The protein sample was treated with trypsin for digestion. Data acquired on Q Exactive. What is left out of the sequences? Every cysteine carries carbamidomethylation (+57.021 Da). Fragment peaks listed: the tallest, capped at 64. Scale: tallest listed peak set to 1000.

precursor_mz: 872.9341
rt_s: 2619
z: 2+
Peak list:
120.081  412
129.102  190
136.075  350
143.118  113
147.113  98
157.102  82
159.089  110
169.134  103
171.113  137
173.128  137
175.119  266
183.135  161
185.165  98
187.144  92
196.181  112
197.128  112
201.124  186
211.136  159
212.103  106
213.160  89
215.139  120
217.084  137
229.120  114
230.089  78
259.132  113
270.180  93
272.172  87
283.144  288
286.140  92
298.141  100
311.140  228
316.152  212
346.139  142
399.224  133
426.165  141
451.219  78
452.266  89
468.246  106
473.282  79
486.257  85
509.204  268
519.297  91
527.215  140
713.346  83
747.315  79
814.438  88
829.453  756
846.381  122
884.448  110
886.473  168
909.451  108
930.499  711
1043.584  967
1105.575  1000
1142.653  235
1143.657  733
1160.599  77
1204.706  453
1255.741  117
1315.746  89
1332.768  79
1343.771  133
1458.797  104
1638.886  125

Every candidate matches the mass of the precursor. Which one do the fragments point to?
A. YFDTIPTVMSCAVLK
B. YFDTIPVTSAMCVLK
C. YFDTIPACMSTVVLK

B, YFDTIPVTSAMCVLK. Matched ions (b and y): 5 for A, 7 for B and 5 for C.

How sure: high
Assignments:
y_1 147.113
y_4 519.297
y_8 909.451
y_10 1105.575
b_2 311.140
b_3 426.165
b_4 527.215
y_1-H2O 129.102
b_4-H2O 509.204
a_2 283.144
imm(F) 120.081
imm(Y) 136.075